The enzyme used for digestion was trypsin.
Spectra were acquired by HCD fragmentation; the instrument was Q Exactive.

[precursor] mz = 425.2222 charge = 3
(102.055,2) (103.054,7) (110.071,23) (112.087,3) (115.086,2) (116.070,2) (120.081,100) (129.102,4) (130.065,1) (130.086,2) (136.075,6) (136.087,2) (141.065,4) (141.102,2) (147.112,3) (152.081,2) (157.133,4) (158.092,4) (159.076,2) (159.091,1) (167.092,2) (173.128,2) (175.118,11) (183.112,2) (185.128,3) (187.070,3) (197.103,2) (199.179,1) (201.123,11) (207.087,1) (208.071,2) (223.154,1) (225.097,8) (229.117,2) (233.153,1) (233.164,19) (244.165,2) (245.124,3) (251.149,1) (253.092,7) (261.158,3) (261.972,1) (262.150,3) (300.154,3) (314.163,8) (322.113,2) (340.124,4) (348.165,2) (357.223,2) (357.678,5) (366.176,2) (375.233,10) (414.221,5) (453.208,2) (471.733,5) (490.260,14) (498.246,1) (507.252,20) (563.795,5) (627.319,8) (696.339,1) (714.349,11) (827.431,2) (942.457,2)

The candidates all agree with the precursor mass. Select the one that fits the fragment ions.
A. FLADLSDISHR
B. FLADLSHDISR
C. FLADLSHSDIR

It's B: FLADLSHDISR. Matching the b and y ions to the spectrum gives 12 for A, 15 for B and 13 for C.

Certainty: 0.99
Ions assigned: [(175.118, "y1"), (262.150, "y2"), (375.233, "y3"), (490.260, "y4"), (627.319, "y5"), (314.163, "y5++"), (714.349, "y6"), (357.678, "y6++"), (827.431, "y7"), (414.221, "y7++"), (942.457, "y8"), (471.733, "y8++"), (507.252, "y9++"), (563.795, "y10++"), (261.158, "b2"), (158.092, "y1-NH3"), (245.124, "y2-NH3"), (357.223, "y3-H2O"), (696.339, "y6-H2O"), (498.246, "y9-H2O++"), (233.164, "a2"), (157.133, "internal-LA-CO"), (159.076, "internal-AD-CO"), (173.128, "internal-LS-CO"), (183.112, "internal-LS-H2O"), (185.128, "internal-LA"), (187.070, "internal-AD"), (197.103, "internal-SH-CO"), (201.123, "internal-LS"), (207.087, "internal-SH-H2O"), (225.097, "internal-SH"), (229.117, "internal-DL"), (253.092, "internal-HD"), (300.154, "internal-LAD"), (322.113, "internal-SHD-H2O"), (340.124, "internal-SHD"), (366.176, "internal-HDI"), (453.208, "internal-DLSH"), (110.071, "immonium H"), (112.087, "immonium R-NH3"), (120.081, "immonium F")]